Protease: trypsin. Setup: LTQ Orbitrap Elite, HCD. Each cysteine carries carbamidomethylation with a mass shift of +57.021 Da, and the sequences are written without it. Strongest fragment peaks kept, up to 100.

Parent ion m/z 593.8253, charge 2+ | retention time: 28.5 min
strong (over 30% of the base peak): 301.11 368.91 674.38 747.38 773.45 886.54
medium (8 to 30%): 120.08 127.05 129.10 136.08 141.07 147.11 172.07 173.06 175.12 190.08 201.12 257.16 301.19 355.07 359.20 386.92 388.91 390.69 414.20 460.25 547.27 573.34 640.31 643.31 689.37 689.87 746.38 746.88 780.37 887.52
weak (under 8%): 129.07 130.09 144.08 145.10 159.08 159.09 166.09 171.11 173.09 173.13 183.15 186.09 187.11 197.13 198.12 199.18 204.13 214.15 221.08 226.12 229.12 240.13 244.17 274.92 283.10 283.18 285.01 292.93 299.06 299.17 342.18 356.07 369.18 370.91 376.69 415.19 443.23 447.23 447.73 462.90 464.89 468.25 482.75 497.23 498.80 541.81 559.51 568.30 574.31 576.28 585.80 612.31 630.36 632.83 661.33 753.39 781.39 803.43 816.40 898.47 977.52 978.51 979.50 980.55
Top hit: DGQLVTLTPSR
Chance of being right: 99%
Close rivals: none
Mods: none; Molecular formula: C50H87N15O18; Calculated mass: 1185.6354 Da; Precursor mass error: +0.6 ppm; Observed mass: 1185.636 Da; Order taken from the database: D1-G2, P9-S10
Ion assignments: 175.12 y1; 359.20 y3; 460.25 y4; 573.34 y5; 674.38 y6; 773.45 y7; 886.54 y8; 173.06 b2; 301.11 b3; 414.20 b4; 342.18 y3-17; 443.23 y4-17; 498.80 y9-18(2+); 283.10 b3-18; 299.17 internal GQL